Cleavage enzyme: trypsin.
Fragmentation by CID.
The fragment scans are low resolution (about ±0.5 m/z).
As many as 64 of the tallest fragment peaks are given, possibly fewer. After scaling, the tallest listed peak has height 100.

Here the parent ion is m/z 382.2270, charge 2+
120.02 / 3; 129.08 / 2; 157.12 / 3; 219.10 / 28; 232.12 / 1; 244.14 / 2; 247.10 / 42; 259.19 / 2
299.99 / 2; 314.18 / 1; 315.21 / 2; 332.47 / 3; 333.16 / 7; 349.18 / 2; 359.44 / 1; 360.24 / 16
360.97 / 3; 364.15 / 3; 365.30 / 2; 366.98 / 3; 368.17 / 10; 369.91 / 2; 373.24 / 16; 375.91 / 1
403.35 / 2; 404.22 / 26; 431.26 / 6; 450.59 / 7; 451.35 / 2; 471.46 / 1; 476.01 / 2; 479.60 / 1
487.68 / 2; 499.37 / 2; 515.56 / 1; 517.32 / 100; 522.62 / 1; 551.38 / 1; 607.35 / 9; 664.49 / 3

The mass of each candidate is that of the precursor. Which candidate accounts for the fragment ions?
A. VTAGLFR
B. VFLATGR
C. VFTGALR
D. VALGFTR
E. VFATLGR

Select B (VFLATGR). Matched b and y ions stand at 3 for A, 10 for B, 7 for C, 2 for D and 6 for E.

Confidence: firm
Peak assignments: 517.32 is y_5, 247.10 is b_2, 219.10 is a_2, 404.22 is y_4, 360.24 is b_3, 373.24 is prec-H2O++, 333.16 is y_3, 431.26 is b_4, 120.02 is F immonium, 664.49 is y_6, 157.12 is y_1-H2O, 259.19 is y_5++, 499.37 is y_5-H2O